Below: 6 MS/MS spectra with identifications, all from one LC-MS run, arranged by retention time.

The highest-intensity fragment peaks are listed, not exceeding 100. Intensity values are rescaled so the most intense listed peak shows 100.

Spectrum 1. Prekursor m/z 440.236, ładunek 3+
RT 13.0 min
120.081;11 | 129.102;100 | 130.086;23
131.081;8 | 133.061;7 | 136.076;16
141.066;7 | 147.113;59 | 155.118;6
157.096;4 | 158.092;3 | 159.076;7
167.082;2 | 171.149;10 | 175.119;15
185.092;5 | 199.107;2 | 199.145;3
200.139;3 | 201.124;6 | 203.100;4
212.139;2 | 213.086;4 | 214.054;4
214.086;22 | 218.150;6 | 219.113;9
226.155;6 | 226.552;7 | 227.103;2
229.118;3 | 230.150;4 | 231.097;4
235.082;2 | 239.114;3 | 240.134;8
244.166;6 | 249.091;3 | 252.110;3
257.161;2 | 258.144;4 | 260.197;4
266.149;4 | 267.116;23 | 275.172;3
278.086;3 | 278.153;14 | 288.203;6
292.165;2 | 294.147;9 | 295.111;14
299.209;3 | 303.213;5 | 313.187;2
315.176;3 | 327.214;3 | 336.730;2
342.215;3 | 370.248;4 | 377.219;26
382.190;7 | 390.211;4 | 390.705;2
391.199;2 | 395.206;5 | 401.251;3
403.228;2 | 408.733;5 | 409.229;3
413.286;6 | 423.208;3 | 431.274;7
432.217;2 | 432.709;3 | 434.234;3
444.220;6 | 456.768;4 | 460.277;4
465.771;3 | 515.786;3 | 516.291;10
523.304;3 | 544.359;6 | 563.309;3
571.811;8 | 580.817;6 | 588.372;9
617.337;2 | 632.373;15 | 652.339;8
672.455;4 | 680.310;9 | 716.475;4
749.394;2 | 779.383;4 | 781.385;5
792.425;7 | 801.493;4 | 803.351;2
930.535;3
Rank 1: GTETEEKIQKR (prob. 90%)
Share of listed intensity explained: 15%
Protein: Guanylate kinase (gmk, H9UER8)
Precursor neutral mass: 1317.686 Da
Stretches of unproven order: G1-T2
What each peak is: 131.081 = a2; 141.066 = b2-H2O; 158.092 = y1-NH3; 159.076 = b2; 175.119 = y1; 303.213 = y2; 336.730 = y5^2; 401.251 = y6^2; 431.274 = y3; 434.234 = precursor-H2O^3; 456.768 = y7-H2O^2; 465.771 = y7^2; 516.291 = y8^2; 544.359 = y4; 571.811 = y9-H2O^2; 580.817 = y9^2; 672.455 = y5; 801.493 = y6; 930.535 = y7

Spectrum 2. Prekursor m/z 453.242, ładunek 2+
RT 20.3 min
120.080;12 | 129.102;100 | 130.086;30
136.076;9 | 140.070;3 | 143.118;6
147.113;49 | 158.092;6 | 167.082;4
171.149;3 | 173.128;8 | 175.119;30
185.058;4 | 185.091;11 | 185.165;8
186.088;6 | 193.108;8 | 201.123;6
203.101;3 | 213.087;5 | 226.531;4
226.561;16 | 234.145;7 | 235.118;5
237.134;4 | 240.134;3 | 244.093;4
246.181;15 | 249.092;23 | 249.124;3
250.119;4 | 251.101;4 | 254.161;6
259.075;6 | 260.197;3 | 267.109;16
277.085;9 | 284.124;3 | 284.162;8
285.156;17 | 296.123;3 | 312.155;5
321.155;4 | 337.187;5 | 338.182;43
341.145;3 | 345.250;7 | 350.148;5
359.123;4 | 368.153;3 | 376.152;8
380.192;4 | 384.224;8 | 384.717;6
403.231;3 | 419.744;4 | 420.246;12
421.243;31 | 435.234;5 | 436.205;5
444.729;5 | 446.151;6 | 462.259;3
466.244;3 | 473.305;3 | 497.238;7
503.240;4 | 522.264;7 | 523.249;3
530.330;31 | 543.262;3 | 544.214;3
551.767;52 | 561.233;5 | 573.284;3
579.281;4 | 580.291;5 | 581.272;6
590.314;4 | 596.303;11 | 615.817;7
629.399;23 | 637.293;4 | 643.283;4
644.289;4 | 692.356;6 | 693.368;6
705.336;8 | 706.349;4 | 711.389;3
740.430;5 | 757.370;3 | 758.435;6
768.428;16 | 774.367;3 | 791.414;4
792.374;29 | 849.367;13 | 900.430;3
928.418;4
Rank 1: M(ox)EVGQVVK (prob. 99%)
Share of listed intensity explained: 43%
Protein: RNA-binding protein with ribosomal protein S1 domain (Ferpe_0417, H9UAL4)
Precursor neutral mass: 904.469 Da
Stretches of unproven order: none
What each peak is: 129.102 = y1-H2O; 130.086 = y1-NH3; 147.113 = y1; 213.087 = b2-CH4SO; 246.181 = y2; 249.092 = a2; 259.075 = b2-H2O; 277.085 = b2; 285.156 = internal-VGQ; 312.155 = b3-CH4SO; 345.250 = y3; 376.152 = b3; 384.224 = internal-VGQV; 421.243 = precursor-CH4SO^2; 444.729 = precursor-NH3^2; 473.305 = y4; 497.238 = b5-CH4SO; 530.330 = y5; 561.233 = b5; 596.303 = b6-CH4SO; 629.399 = y6; 740.430 = y7-H2O; 758.435 = y7
Looks chimeric with: ISDQDLSK (2+), giving 201.123 = b2; 234.145 = y2; 462.259 = y4; 590.314 = y5; 705.336 = y6; 792.374 = y7

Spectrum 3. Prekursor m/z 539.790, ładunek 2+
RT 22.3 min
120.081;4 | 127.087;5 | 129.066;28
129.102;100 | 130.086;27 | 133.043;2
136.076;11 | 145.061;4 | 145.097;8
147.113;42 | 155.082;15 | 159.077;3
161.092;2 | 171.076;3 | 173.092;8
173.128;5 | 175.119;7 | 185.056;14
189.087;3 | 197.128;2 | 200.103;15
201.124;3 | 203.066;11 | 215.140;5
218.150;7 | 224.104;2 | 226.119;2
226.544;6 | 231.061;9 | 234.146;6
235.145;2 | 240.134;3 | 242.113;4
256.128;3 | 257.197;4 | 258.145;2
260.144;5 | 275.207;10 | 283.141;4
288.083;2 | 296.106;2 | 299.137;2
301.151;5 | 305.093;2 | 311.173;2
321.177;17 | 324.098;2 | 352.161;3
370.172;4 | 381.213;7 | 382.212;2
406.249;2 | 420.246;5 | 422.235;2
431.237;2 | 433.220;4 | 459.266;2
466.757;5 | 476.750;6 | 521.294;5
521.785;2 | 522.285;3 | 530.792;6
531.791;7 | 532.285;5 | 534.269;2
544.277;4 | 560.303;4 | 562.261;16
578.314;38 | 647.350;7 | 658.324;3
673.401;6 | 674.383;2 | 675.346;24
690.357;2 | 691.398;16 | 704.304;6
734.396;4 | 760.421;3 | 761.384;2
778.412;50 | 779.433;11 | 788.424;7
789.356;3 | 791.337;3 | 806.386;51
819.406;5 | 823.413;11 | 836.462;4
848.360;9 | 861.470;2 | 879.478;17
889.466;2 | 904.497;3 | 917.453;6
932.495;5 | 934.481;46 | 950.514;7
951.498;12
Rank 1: GAATSIGTVSSK (prob. 99%)
Share of listed intensity explained: 40%
Protein: Pyrrolo-quinoline quinone repeat domain-containing protein (Ferpe_0867, H9UBT8)
Precursor neutral mass: 1077.565 Da
Stretches of unproven order: G1-A2
What each peak is: 129.066 = b2; 129.102 = y1-H2O; 130.086 = y1-NH3; 147.113 = y1; 200.103 = b3; 234.146 = y2; 240.134 = internal-SIG-H2O; 258.145 = internal-SIG; 283.141 = b4-H2O; 301.151 = b4; 321.177 = y3; 370.172 = b5-H2O; 420.246 = y4; 431.237 = y9-H2O^2; 466.757 = y10-H2O^2; 521.294 = y5; 560.303 = y6-H2O; 578.314 = y6; 691.398 = y7; 760.421 = y8-H2O; 861.470 = y9-H2O; 879.478 = y9; 950.514 = y10

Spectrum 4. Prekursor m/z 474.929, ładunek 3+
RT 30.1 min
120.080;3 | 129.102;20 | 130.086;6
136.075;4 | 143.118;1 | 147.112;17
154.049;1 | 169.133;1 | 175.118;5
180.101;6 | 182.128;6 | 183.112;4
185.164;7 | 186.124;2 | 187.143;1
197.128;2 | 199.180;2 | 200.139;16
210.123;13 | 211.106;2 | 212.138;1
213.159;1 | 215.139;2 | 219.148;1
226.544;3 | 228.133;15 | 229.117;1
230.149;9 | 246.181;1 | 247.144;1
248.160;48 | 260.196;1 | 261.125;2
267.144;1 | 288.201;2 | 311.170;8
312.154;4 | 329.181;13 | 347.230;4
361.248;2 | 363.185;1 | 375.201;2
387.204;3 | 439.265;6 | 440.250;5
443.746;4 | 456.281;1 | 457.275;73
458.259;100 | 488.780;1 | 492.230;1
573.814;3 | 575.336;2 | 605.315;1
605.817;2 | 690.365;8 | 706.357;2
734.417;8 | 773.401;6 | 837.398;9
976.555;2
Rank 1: LVSM(ox)GGKPYLVSR (prob. 85%)
Share of listed intensity explained: 24%
Protein: Exopolyphosphatase-like enzyme (Ferpe_0786, H9UBL0)
Precursor neutral mass: 1421.765 Da
Stretches of unproven order: L1-V2, G5-K7, P8-S12
What each peak is: 136.075 = Imm-Y; 175.118 = y1; 185.164 = a2; 213.159 = b2; 375.201 = y10^3; 440.250 = b5-CH4SO; 457.275 = y4-NH3; 488.780 = y9^2; 573.814 = y11-CH4SO^2; 605.817 = y11^2; 734.417 = y6; 976.555 = y9

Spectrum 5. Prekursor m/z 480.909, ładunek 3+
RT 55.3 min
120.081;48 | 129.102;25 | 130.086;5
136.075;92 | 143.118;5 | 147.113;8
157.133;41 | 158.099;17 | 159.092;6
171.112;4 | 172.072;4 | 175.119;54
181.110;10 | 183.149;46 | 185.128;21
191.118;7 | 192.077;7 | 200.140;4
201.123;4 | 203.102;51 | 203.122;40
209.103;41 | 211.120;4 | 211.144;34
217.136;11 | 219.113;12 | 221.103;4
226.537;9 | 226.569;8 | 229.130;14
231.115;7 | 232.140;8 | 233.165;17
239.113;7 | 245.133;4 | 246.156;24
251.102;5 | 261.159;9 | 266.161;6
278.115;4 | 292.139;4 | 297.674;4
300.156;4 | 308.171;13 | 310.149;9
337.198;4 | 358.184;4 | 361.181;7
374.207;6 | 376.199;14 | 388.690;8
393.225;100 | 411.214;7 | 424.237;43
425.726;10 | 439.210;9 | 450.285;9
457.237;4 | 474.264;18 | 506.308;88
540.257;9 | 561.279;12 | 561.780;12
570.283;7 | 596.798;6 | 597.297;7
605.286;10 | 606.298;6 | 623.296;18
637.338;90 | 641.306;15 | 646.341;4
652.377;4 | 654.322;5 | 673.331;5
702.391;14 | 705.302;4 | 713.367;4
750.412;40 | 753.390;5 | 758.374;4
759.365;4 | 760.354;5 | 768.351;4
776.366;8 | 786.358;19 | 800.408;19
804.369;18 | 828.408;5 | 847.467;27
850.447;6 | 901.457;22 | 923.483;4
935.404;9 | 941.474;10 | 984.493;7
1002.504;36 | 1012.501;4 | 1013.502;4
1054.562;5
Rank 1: MVAHTTYMIFAR (prob. 99%)
Share of listed intensity explained: 58%
Protein: tRNA (adenine(58)-N(1))-methyltransferase TrmI (Ferpe_1947, H9UEQ3)
Precursor neutral mass: 1439.705 Da
Stretches of unproven order: M1-V2
What each peak is: 120.081 = Imm-F; 136.075 = Imm-Y; 143.118 = internal-VA-CO; 171.112 = internal-VA; 175.119 = y1; 191.118 = internal-FA-CO; 203.102 = internal-TT; 203.122 = a2; 209.103 = internal-AH; 211.120 = internal-HT-CO; 217.136 = internal-MI-CO; 219.113 = internal-FA; 221.103 = internal-HT-H2O; 229.130 = y2-NH3; 231.115 = b2; 233.165 = internal-IF-CO; 239.113 = internal-HT; 245.133 = internal-MI; 246.156 = y2; 261.159 = internal-IF; 292.139 = internal-AHT-H2O; 308.171 = internal-VAH; 310.149 = internal-AHT; 376.199 = y3-NH3; 393.225 = y3; 411.214 = a4; 439.210 = b4; 506.308 = y4; 540.257 = b5; 561.279 = y9-H2O^2; 561.780 = y9-H2O^2+i; 570.283 = y9^2; 596.798 = y10-H2O^2; 597.297 = y10-NH3^2; 623.296 = b6-H2O; 641.306 = b6; 786.358 = b7-H2O; 800.408 = y6; 804.369 = b7; 901.457 = y7; 935.404 = b8; 984.493 = y8-H2O; 1002.504 = y8
Looks chimeric with: IPLYLEGR (2+), giving 211.144 = b2; 232.140 = y2; 361.181 = y3; 474.264 = y4; 750.412 = y6; 847.467 = y7

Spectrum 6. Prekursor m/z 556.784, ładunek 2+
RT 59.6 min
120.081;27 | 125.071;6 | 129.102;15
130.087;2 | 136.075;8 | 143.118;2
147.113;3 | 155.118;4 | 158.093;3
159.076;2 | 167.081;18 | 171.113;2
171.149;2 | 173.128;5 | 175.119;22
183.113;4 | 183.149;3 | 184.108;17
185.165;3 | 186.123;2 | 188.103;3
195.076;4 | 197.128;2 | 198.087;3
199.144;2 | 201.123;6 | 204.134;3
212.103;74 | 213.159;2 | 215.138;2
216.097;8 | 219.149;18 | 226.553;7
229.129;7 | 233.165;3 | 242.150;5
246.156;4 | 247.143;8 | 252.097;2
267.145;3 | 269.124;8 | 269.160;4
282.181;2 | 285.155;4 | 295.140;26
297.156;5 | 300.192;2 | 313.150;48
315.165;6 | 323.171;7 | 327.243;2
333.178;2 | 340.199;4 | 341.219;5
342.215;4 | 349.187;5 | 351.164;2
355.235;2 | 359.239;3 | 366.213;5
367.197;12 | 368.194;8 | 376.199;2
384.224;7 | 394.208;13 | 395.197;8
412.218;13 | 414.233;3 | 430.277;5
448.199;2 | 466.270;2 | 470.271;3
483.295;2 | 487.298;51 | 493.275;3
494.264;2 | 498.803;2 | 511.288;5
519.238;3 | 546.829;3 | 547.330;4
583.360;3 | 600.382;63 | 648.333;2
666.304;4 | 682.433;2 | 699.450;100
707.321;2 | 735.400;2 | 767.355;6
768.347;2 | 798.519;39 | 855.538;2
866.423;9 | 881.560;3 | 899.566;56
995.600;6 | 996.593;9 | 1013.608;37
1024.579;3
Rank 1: FVVTFADEGK (prob. 90%)
Share of listed intensity explained: 12%
Protein: UDP-N-acetylmuramate--L-alanine ligase (Ferpe_1897, H9UEK3)
Precursor neutral mass: 1111.553 Da
Stretches of unproven order: F1-V2
What each peak is: 120.081 = Imm-F; 129.102 = y1-H2O; 130.087 = y1-NH3; 147.113 = y1; 186.123 = y2-H2O; 204.134 = y2; 219.149 = a2; 229.129 = b2-H2O; 247.143 = b2; 315.165 = y3-H2O; 333.178 = y3; 448.199 = y4; 519.238 = y5; 666.304 = y6; 767.355 = y7; 866.423 = y8

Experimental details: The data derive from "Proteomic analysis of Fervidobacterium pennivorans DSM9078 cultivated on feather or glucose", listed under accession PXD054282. The biological material was derived from Fervidobacterium pennivorans DSM 9078. The sample: strain: DSM 9078; genome: CP003260. Digestion was done with trypsin. Mass spectrometer: Orbitrap Exploris 480.